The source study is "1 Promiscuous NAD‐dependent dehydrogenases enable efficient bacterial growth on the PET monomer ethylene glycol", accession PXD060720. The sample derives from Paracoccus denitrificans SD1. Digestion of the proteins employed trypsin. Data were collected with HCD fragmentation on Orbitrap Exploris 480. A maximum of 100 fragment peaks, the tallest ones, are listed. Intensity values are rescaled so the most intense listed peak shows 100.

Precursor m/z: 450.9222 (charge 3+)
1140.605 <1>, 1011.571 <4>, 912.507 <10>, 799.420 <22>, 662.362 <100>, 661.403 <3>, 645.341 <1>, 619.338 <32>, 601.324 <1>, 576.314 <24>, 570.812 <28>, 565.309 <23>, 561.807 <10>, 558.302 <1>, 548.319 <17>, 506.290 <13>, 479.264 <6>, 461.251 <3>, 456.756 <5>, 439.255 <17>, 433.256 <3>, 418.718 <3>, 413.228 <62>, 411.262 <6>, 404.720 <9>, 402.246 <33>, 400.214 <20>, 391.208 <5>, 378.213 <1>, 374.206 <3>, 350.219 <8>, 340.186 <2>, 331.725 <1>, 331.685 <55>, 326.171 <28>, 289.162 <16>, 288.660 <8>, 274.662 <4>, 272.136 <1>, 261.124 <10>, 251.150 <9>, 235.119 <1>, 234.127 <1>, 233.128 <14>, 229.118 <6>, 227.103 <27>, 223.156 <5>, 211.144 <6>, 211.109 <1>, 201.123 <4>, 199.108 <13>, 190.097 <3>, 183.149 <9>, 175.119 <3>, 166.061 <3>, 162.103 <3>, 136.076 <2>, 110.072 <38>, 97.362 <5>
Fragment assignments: 110.07 (immonium H), 136.08 (immonium Y), 175.12 (y1), 183.15 (a2), 199.11 (internal PE-CO), 201.12 (internal EV-CO), 211.11 (internal EV-H2O), 211.14 (b2), 223.16 (internal LH-CO), 227.10 (internal PE), 229.12 (internal EV), 233.13 (internal PY-CO), 235.12 (internal HP), 251.15 (internal LH), 261.12 (internal PY), 272.14 (y3-NH3), 289.16 (y3), 326.17 (internal PEV), 331.69 (y6 2+), 340.19 (b3), 350.22 (internal VLH), 374.21 (internal PYL), 400.21 (y7 2+), 402.25 (y4), 411.26 (a4), 413.23 (y11 3+), 439.26 (b4), 456.76 (y8 2+), 479.26 (internal EVLH), 506.29 (y9 2+), 561.81 (y10-H2O 2+), 565.31 (y5), 570.81 (y10 2+), 576.31 (internal PEVLH), 619.34 (y11 2+), 645.34 (y6-NH3), 662.36 (y6), 799.42 (y7), 912.51 (y8), 1011.57 (y9), 1140.61 (y10)
Peptide call: LPEVLHPYLGGR 99%
Elemental formula: C63H99N17O16
Intensity explained: 90%
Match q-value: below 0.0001
Precursor neutral mass: 1349.745 Da
Order not fixed by the main ion series: none